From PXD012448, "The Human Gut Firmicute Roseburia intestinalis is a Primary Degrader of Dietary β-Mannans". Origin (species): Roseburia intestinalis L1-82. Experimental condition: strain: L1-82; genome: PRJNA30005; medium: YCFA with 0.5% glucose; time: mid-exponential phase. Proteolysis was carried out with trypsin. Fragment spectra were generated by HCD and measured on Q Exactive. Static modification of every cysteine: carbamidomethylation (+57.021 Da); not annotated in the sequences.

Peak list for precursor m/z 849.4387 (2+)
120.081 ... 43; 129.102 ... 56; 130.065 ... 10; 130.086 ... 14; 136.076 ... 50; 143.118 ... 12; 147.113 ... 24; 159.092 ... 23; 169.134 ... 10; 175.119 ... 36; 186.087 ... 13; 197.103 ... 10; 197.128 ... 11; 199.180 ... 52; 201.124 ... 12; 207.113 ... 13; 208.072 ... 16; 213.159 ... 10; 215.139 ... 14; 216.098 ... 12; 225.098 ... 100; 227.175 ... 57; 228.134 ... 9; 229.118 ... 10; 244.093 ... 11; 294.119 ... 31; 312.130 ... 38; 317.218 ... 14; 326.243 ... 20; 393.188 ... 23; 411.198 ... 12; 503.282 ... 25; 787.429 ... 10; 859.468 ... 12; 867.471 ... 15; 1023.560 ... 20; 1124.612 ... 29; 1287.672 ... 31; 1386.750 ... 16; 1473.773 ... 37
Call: SHSVYTGVAFVFIDR (confident, 99%)
Modified residues: none
Formula: C79H116N20O22
Monoisotopic mass: 1696.8573 Da
Error: +3.3 ppm
Backbone bonds with an ion: 7 of 14
Protein: dTTP/UTP pyrophosphatase (maf, C7GAA4)
Position in protein: 111-125
Protein's organism: Roseburia intestinalis
Order not fixed by the main ion series: S1-H2, G7-V8, A9-D14
Marked peaks:
120.081 ... 43 = imm F; 129.102 ... 56 = unassigned; 130.065 ... 10 = unassigned; 130.086 ... 14 = unassigned; 136.076 ... 50 = imm Y; 143.118 ... 12 = unassigned; 147.113 ... 24 = unassigned; 159.092 ... 23 = unassigned; 169.134 ... 10 = unassigned; 175.119 ... 36 = y1; 186.087 ... 13 = unassigned; 197.103 ... 10 = a2; 197.128 ... 11 = unassigned; 199.180 ... 52 = unassigned; 201.124 ... 12 = internal ID-28; 207.113 ... 13 = unassigned; 208.072 ... 16 = unassigned; 213.159 ... 10 = unassigned; 215.139 ... 14 = unassigned; 216.098 ... 12 = unassigned; 225.098 ... 100 = b2; 227.175 ... 57 = unassigned; 228.134 ... 9 = internal GVA; 229.118 ... 10 = internal ID; 244.093 ... 11 = unassigned; 294.119 ... 31 = b3-18; 312.130 ... 38 = b3; 317.218 ... 14 = unassigned; 326.243 ... 20 = unassigned; 393.188 ... 23 = b4-18; 411.198 ... 12 = b4; 503.282 ... 25 = y9-18^2+; 787.429 ... 10 = unassigned; 859.468 ... 12 = unassigned; 867.471 ... 15 = y7; 1023.560 ... 20 = y9; 1124.612 ... 29 = y10; 1287.672 ... 31 = y11; 1386.750 ... 16 = y12; 1473.773 ... 37 = y13